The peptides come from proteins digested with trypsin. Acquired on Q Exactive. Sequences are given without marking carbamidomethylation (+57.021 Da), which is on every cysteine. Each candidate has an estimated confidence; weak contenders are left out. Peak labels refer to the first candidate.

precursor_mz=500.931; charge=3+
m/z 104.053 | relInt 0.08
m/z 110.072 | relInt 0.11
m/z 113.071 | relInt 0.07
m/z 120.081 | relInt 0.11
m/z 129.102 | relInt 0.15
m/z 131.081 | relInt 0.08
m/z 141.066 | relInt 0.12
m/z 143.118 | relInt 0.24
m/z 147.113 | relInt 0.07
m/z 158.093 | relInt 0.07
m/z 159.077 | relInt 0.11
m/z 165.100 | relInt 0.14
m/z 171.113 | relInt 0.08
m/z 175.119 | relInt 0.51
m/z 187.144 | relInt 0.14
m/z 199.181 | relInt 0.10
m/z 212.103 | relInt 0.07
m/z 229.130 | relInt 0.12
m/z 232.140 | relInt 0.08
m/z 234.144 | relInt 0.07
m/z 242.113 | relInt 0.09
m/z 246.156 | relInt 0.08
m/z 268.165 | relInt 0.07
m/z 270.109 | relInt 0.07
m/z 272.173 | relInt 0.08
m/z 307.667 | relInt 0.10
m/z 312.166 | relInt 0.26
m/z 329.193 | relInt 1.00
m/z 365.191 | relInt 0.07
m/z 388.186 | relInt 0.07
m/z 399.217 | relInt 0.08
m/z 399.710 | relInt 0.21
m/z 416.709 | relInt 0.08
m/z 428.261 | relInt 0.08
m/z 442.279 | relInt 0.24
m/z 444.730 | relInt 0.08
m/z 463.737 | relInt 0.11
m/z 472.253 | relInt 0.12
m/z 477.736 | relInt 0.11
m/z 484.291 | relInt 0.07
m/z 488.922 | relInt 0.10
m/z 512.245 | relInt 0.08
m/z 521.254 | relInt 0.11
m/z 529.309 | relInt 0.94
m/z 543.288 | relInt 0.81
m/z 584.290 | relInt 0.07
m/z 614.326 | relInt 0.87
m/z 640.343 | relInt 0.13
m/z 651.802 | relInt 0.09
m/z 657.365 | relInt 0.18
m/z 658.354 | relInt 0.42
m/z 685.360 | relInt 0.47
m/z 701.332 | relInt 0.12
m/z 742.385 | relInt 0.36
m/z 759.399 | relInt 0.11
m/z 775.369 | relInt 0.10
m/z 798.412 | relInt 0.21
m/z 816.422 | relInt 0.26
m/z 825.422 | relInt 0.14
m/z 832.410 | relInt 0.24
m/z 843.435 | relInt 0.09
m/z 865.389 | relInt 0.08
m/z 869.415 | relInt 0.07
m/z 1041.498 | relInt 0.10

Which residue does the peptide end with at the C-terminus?
Arginine [R].

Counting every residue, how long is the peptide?
15 residues.

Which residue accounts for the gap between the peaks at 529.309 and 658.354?
Subtraction gives 129.045, which matches the residue mass of glutamate (E) (129.043).

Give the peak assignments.
GT-CO internal = 131.081, GT-H2O internal = 141.066, VA-CO internal = 143.118, y(1)-NH3+ = 158.093, GT internal = 159.077, y(3)++ = 165.100, VA internal = 171.113, y(1)+ = 175.119, y(2)+ = 232.140, LPG internal = 268.165, b(6)++ = 307.667, y(3)-NH3+ = 312.166, y(3)+ = 329.193, y(8)-H2O++ = 399.710, b(4)+ = 428.261, y(4)+ = 442.279, b(10)-H2O++ = 477.736, b(11)-H2O++ = 521.254, y(5)+ = 529.309, b(5)+ = 543.288, b(6)+ = 614.326, y(6)-H2O+ = 640.343, a(7)+ = 657.365, y(6)+ = 658.354, b(7)+ = 685.360, b(8)+ = 742.385, y(7)+ = 759.399, y(8)-H2O+ = 798.412, y(8)+ = 816.422, b(9)-H2O+ = 825.422, b(9)+ = 843.435, b(11)-H2O+ = 1041.498

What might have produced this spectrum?
RTVADAAGTESLPGR
Match confidence: 99%

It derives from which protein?
Neutral metalloproteinase (FRAAL4610, Q0RGY3), residues 87 to 101.

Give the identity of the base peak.
The ion at m/z 329.193 is y(3)+, corresponding to the last 3 residues (PGR), charge 1+.

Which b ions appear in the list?
b4, b5, b6, b7, b8 and b9.